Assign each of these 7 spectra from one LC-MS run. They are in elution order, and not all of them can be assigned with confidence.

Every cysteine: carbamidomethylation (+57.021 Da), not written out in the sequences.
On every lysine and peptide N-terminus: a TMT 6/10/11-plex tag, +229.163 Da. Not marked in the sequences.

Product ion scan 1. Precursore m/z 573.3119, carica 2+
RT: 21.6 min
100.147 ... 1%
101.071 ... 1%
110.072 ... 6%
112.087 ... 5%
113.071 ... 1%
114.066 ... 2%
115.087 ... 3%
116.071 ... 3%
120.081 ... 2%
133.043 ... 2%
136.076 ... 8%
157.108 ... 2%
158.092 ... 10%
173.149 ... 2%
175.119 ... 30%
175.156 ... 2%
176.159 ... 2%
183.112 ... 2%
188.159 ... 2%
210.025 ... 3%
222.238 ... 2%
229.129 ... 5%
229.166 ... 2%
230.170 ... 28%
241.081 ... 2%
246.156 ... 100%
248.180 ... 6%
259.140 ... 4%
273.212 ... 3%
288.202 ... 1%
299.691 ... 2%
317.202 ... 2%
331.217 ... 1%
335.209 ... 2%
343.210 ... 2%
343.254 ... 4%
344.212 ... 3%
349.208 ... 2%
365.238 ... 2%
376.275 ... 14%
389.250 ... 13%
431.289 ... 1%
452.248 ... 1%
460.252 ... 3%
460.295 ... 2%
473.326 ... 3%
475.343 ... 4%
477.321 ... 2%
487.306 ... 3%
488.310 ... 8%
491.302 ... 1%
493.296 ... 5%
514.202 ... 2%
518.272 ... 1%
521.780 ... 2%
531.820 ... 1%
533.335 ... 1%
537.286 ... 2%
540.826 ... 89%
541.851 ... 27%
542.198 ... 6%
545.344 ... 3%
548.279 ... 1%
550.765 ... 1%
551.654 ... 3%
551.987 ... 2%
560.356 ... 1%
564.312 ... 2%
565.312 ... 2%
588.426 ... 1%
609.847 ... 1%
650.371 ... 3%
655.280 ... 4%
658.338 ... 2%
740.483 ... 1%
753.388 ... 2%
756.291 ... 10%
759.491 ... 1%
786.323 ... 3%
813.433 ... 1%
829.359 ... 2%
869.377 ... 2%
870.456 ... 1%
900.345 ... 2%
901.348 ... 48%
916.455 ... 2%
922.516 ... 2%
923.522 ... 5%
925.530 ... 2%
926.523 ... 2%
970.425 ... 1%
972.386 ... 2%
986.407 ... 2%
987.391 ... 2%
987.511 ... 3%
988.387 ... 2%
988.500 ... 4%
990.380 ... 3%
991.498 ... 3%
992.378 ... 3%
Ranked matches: {"YGSLYGTR": "90%"}
Matched peaks: 175.119 = y(1)+, 753.388 = y(7)+, 537.286 = b(3)+, 650.371 = b(4)+, 813.433 = b(5)+, 870.456 = b(6)+, 157.108 = y(1)-H2O+, 158.092 = y(1)-NH3+, 259.140 = y(2)-NH3+, 365.238 = a(1)+, 112.087 = imm. R-NH3, 136.076 = imm. Y, 230.170 = intact tag

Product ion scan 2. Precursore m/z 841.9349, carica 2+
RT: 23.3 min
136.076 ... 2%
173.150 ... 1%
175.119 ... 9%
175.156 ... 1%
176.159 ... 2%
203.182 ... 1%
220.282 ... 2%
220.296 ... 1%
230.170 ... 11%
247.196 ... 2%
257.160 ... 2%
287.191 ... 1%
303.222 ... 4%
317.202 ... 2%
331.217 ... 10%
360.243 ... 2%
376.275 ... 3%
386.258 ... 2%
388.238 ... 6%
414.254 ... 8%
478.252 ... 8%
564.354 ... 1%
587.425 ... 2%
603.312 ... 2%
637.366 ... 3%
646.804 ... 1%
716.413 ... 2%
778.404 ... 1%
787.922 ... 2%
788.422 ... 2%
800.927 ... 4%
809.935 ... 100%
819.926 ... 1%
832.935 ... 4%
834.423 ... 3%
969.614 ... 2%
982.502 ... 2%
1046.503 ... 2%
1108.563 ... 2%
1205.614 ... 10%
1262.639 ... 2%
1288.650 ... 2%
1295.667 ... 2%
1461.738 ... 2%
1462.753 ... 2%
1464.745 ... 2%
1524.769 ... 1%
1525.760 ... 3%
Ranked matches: {"TM(+15.99)PPSSAEYTVVR": "90%"}
Matched peaks: 175.119 = y(1)+, 637.366 = y(5)+, 1108.563 = y(10)+, 1205.614 = y(11)+, 603.312 = y(11)++, 331.217 = b(1)+, 478.252 = b(2)+, 1046.503 = b(8)+, 257.160 = y(2)-NH3+, 1288.650 = y(12)-CH4SO+, 414.254 = b(2)-CH4SO+, 982.502 = b(8)-CH4SO+, 303.222 = a(1)+, 809.935 = p-CH4SO++, 832.935 = p-H2O++, 136.076 = imm. Y, 230.170 = intact tag

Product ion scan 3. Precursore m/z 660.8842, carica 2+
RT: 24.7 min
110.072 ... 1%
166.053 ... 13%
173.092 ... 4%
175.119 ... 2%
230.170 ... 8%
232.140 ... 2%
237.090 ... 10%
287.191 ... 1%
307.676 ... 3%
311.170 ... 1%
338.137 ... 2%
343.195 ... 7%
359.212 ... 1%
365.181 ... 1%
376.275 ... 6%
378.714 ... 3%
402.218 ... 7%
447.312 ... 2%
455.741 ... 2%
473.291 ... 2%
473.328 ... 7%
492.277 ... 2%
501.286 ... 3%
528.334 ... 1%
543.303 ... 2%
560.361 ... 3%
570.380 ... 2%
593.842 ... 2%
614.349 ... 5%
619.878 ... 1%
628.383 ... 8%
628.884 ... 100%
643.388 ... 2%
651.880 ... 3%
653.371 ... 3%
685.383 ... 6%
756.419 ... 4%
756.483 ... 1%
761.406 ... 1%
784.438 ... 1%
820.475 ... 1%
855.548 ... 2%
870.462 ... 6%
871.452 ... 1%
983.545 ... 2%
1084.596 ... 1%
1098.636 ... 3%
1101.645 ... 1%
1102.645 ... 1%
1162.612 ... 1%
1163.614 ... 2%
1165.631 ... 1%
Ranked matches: {"GDVLM(+15.99)SPK": "90%"}
Matched peaks: 376.275 = y(1)+, 473.328 = y(2)+, 560.361 = y(3)+, 820.475 = y(5)+, 287.191 = b(1)+, 402.218 = b(2)+, 501.286 = b(3)+, 761.406 = b(5)+, 756.483 = y(5)-CH4SO+, 855.548 = y(6)-CH4SO+, 784.438 = b(6)-CH4SO+, 473.291 = a(3)+, 628.884 = p-CH4SO++, 651.880 = p-H2O++, 230.170 = intact tag

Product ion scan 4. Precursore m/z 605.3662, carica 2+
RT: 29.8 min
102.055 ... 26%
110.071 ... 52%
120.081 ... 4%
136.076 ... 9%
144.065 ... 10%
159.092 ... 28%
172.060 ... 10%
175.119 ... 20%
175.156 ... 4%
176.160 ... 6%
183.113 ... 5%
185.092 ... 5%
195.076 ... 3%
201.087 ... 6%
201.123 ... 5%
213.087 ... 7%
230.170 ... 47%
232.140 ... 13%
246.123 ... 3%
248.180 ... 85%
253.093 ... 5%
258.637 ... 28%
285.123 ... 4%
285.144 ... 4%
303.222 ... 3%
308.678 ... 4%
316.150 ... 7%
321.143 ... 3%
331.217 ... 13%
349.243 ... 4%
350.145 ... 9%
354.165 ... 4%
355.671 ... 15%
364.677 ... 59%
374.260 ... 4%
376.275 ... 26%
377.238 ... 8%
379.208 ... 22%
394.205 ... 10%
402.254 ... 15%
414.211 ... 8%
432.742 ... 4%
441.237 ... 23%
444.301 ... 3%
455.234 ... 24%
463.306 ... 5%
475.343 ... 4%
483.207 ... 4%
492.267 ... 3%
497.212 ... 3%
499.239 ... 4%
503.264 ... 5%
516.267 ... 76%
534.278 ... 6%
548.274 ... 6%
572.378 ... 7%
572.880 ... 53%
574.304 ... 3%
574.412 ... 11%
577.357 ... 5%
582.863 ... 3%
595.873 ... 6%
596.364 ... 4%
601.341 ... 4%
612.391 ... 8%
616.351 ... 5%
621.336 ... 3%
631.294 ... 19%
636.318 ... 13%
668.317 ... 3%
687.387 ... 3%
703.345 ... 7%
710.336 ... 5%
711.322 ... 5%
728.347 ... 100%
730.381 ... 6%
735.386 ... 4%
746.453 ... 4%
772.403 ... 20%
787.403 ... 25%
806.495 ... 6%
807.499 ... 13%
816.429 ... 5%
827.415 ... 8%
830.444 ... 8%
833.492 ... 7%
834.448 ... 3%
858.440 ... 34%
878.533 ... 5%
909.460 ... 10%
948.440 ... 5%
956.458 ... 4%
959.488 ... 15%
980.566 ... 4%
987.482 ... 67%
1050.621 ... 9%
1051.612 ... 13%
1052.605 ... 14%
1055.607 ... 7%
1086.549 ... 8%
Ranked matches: {"FSGDVVK": "90%"}
Matched peaks: 376.275 = y(1)+, 475.343 = y(2)+, 574.412 = y(3)+, 746.453 = y(5)+, 833.492 = y(6)+, 377.238 = b(1)+, 636.318 = b(4)+, 735.386 = b(5)+, 834.448 = b(6)+, 349.243 = a(1)+, 596.364 = p-H2O++, 120.081 = imm. F, 230.170 = intact tag

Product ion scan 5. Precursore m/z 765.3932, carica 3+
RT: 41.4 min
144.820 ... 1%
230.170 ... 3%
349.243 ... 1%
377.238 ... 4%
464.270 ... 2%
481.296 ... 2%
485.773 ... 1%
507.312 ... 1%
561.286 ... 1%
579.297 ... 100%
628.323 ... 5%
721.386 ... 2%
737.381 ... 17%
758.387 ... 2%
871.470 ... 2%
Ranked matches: {"DQGLDLVEVAPNADPPVCR": "60%"}
Matched peaks: 628.323 = y(5)+, 758.387 = b(5)+, 871.470 = b(6)+, 230.170 = intact tag

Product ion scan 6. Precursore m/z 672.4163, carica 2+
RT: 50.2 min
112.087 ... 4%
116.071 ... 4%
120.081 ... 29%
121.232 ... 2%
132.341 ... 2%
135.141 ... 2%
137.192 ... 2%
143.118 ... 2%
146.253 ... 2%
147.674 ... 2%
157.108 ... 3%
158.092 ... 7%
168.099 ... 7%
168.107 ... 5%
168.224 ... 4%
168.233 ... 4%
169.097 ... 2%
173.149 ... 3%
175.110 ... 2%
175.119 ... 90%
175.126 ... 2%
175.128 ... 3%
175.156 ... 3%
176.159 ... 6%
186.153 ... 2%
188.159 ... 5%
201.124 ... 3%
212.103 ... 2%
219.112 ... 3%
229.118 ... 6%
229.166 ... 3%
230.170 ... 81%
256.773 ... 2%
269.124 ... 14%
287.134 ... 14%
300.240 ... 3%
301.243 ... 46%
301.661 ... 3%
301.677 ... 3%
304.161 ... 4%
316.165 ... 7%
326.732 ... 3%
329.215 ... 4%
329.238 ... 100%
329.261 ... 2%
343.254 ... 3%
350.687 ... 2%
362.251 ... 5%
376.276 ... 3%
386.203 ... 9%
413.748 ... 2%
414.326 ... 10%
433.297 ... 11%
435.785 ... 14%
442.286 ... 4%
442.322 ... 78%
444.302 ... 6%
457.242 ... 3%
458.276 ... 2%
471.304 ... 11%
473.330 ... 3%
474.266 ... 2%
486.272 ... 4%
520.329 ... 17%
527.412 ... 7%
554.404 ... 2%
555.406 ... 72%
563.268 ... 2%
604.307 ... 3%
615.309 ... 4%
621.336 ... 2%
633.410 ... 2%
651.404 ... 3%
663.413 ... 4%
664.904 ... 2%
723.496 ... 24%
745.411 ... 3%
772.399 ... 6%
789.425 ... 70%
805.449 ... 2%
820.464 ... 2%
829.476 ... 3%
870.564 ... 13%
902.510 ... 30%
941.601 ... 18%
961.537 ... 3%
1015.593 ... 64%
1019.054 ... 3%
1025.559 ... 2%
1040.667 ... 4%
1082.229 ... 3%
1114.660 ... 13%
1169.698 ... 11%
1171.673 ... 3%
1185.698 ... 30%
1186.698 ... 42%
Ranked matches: {"VIIPAFAVER": "99%"}
Matched peaks: 175.119 = y(1)+, 304.161 = y(2)+, 474.266 = y(4)+, 621.336 = y(5)+, 789.425 = y(7)+, 902.510 = y(8)+, 1015.593 = y(9)+, 329.238 = b(1)+, 442.322 = b(2)+, 555.406 = b(3)+, 723.496 = b(5)+, 870.564 = b(6)+, 941.601 = b(7)+, 1040.667 = b(8)+, 157.108 = y(1)-H2O+, 158.092 = y(1)-NH3+, 287.134 = y(2)-NH3+, 386.203 = y(3)-NH3+, 457.242 = y(4)-NH3+, 604.307 = y(5)-NH3+, 772.399 = y(7)-NH3+, 301.243 = a(1)+, 414.326 = a(2)+, 527.412 = a(3)+, 663.413 = p-H2O++, 169.097 = internal PA, 201.124 = internal VE-CO, 219.112 = internal AF, 229.118 = internal VE, 316.165 = internal PAF, 486.272 = internal PAFAV, 615.309 = internal PAFAVE, 112.087 = imm. R-NH3, 120.081 = imm. F, 230.170 = intact tag

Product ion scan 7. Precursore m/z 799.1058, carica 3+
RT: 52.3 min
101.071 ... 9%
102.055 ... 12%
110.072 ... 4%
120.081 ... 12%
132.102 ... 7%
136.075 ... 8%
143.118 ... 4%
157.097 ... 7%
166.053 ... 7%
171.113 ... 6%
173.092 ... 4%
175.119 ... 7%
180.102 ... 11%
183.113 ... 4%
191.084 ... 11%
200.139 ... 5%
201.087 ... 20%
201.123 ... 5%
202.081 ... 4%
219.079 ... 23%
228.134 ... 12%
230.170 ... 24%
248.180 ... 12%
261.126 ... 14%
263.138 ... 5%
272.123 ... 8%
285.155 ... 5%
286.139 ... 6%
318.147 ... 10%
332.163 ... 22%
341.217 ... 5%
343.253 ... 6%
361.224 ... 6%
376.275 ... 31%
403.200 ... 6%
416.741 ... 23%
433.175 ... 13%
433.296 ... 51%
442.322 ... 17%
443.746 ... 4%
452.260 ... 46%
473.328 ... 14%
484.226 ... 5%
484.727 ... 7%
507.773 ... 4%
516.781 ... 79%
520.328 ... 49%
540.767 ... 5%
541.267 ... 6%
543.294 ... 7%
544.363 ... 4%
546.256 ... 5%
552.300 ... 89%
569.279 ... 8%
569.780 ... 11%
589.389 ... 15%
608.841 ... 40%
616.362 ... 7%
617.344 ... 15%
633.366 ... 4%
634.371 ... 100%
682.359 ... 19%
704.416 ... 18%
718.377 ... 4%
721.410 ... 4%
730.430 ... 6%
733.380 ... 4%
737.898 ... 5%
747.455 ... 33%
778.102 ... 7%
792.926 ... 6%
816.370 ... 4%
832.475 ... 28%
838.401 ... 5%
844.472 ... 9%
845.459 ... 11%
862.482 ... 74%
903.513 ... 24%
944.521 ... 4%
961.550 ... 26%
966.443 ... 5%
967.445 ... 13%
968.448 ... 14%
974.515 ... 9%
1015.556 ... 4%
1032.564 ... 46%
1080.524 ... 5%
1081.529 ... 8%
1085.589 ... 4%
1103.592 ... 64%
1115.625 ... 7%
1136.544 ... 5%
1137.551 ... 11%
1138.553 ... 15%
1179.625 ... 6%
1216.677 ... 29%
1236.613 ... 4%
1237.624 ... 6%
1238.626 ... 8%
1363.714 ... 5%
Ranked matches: {"LVFDQAEALM(+15.99)AVDINSGK": "99%"}
Matched peaks: 376.275 = y(1)+, 433.296 = y(2)+, 520.328 = y(3)+, 634.371 = y(4)+, 747.455 = y(5)+, 862.482 = y(6)+, 961.550 = y(7)+, 1179.625 = y(9)+, 343.253 = b(1)+, 442.322 = b(2)+, 589.389 = b(3)+, 704.416 = b(4)+, 832.475 = b(5)+, 903.513 = b(6)+, 1032.564 = b(7)+, 1103.592 = b(8)+, 1216.677 = b(9)+, 1363.714 = b(10)+, 616.362 = y(4)-H2O+, 617.344 = y(4)-NH3+, 730.430 = y(5)-NH3+, 844.472 = y(6)-H2O+, 845.459 = y(6)-NH3+, 944.521 = y(7)-NH3+, 1015.556 = y(8)-NH3+, 1115.625 = y(9)-CH4SO+, 737.898 = y(12)-H2O++, 1085.589 = b(8)-H2O+, 143.118 = internal AV-CO, 171.113 = internal AV, 173.092 = internal AE-CO, 191.084 = internal M(+15.99)A-CO, 200.139 = internal IN-CO, 201.087 = internal AE, 202.081 = internal NS, 219.079 = internal M(+15.99)A, 228.134 = internal IN, 261.126 = internal LM(+15.99), 272.123 = internal AEA, 286.139 = internal AVD, 318.147 = internal M(+15.99)AV, 332.163 = internal ALM(+15.99), 403.200 = internal ALM(+15.99)A, 433.175 = internal M(+15.99)AVD, 101.071 = imm. Q, 102.055 = imm. E, 120.081 = imm. F, 230.170 = intact tag

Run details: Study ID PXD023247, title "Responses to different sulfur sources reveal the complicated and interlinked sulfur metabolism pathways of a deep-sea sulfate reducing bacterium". Sample origin: Oceanidesulfovibrio marinus. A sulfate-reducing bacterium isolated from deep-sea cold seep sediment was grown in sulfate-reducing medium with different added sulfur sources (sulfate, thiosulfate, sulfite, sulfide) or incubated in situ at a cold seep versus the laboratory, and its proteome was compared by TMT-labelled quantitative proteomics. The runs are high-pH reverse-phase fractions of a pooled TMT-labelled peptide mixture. Conditions of this sample: run type: fraction series; strain: CS1; material: cells. Protease used: trypsin. The mass spectrometer used was Q Exactive Plus, with HCD as the fragmentation method.